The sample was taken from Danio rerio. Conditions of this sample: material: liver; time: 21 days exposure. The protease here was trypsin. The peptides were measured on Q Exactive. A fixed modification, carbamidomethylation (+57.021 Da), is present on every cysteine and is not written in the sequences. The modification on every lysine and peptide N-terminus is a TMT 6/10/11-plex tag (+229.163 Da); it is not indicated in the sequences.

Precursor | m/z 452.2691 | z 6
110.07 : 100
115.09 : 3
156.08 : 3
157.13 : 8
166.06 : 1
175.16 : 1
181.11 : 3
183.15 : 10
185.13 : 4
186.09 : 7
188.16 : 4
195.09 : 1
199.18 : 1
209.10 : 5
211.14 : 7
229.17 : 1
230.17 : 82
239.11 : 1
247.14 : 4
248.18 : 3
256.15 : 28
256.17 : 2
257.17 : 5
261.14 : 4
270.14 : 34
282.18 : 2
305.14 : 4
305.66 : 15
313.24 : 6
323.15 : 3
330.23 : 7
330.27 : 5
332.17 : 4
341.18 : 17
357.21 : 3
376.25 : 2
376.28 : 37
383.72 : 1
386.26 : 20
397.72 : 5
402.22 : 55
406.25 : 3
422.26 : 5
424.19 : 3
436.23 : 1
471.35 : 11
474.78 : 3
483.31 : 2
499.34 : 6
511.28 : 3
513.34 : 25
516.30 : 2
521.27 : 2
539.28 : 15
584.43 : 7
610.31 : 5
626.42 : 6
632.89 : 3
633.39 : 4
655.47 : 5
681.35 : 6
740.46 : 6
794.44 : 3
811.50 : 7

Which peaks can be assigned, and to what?
immonium H = 110.07; int. AL-CO = 157.13; int. HA-CO = 181.11; int. PL-CO = 183.15; int. AL = 185.13; int. AN = 186.09; int. HA = 209.10; int. PL = 211.14; cleaved tag = 230.17; int. TH = 239.11; int. AAL = 256.17; y2++ = 257.17; b3-H2O++ = 261.14; b3++ = 270.14; int. PLA = 282.18; b4++ = 305.66; int. HAN = 323.15; b5-H2O++ = 332.17; b5++ = 341.18; y1 = 376.28; b6++ = 397.72; b2 = 402.22; y5++ = 406.25; b8+++ = 422.26; int. ANTH = 424.19; int. HANI = 436.23; int. LK = 471.35; y6++ = 474.78; a3 = 511.28; y2 = 513.34; y7-H2O++ = 516.30; b3-H2O = 521.27; b3 = 539.28; int. LLK = 584.43; b4 = 610.31; y3 = 626.42; b8++ = 632.89; b8++ isotope = 633.39; int. ALLK = 655.47; b5 = 681.35; y4 = 740.46; b6 = 794.44; y5 = 811.50

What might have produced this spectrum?
GDHAALLKPLANTHANIHK
Match confidence: 99%

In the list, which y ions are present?
y1, y2, y3, y4, y5 and y6.

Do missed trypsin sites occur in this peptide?
Missed sites: 0.

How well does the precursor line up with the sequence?
From the calculated m/z, 452.2715, an error of -5.3 ppm follows.